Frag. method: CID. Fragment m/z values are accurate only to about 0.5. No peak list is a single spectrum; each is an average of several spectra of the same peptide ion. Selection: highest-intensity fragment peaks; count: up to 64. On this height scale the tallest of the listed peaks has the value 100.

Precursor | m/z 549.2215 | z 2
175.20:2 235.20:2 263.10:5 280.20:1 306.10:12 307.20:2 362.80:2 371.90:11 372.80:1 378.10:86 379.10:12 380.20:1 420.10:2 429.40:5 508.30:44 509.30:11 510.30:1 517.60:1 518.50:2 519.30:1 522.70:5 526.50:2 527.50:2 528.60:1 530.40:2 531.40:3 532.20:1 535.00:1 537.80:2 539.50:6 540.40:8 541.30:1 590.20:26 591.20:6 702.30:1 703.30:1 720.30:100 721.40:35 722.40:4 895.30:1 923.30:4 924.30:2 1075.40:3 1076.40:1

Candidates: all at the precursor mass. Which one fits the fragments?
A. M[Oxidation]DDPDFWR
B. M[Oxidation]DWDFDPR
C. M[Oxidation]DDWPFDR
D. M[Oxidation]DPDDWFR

Option A. How many b and y ions match? 7 for A, 3 for B, 5 for C and 5 for D.

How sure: 0.95
Assignments: 508.30 y3; 720.30 y5; 263.10 b2; 378.10 b3; 590.20 b5; 923.30 b7; 540.40 parent-18^2; 379.10 b3+i; 509.30 y3+i; 591.20 b5+i; 721.40 y5+i; 924.30 b7+i